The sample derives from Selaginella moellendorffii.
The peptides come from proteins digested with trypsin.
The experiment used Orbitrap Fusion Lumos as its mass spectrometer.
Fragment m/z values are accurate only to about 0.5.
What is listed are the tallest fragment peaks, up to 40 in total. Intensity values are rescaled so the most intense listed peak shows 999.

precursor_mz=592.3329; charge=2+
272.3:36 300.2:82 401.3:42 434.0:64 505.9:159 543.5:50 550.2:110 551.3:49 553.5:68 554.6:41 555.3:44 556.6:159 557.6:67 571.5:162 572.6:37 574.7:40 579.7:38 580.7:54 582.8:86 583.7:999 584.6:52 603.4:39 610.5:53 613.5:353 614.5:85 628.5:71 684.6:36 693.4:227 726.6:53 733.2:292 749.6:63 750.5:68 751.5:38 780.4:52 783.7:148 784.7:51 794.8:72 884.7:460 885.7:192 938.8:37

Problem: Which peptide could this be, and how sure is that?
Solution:
#1 LWTGLGPNVAR, 0.99

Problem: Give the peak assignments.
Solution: 583.7 -> p-H2O++; 884.7 -> y9; 613.5 -> y6; 885.7 -> y9 M+1; 571.5 -> b5; 556.6 -> y5; 783.7 -> y8; 614.5 -> y6 M+1; 300.2 -> b2; 628.5 -> b6; 553.5 -> b5-H2O; 557.6 -> y5 M+1; 726.6 -> y7; 610.5 -> b6-H2O; 784.7 -> y8 M+1; 543.5 -> a5; 401.3 -> b3; 938.8 -> b9; 572.6 -> b5 M+1; 272.3 -> a2

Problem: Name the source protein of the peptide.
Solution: Uncharacterized protein mBAC4-1 (mBAC4-1, D8RUT0), residues 182 to 192; it is shared, with other genes numbering 1.

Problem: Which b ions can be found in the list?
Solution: b2, b3, b5, b6 and b9.